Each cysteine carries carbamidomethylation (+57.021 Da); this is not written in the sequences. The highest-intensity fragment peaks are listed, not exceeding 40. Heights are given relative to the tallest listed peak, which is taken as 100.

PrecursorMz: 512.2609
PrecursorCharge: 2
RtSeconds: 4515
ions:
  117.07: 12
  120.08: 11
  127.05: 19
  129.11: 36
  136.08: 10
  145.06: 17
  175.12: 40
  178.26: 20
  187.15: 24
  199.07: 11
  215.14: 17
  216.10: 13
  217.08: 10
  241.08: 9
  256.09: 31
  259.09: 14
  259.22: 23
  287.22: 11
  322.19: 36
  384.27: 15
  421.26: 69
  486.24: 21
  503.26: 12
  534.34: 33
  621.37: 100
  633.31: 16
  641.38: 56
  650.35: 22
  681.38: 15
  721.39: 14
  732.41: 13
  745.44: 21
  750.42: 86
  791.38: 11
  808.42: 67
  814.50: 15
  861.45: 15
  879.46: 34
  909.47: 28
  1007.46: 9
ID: GSEESIVFR (confident, 99%)
Chemical formula: C44H70N12O16; Explained intensity: 55%; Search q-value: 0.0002; Precursor neutral mass: 1022.507 Da
Peak labels: 117.07 is a2 | 120.08 is imm(F) | 127.05 is b2-H2O | 145.06 is b2 | 175.12 is y1 | 199.07 is internal SE-H2O | 217.08 is internal SE | 241.08 is internal EE-H2O | 256.09 is b3-H2O | 259.09 is internal EE | 322.19 is y2 | 421.26 is y3 | 503.26 is precursor-H2O++ | 534.34 is y4 | 621.37 is y5 | 732.41 is y6-H2O | 750.42 is y6 | 861.45 is y7-H2O | 879.46 is y7

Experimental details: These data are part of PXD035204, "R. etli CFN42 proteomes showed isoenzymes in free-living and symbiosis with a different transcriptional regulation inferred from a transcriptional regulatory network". Species sampled: Rhizobium etli CFN 42. The sample: strain: CFN42; material: bacteroids from root nodules; setting: symbiosis with Phaseolus vulgaris; time: 18 days post-inoculation. The peptides come from proteins digested with trypsin. The measurements used LTQ as the mass spectrometer and HCD for fragmentation.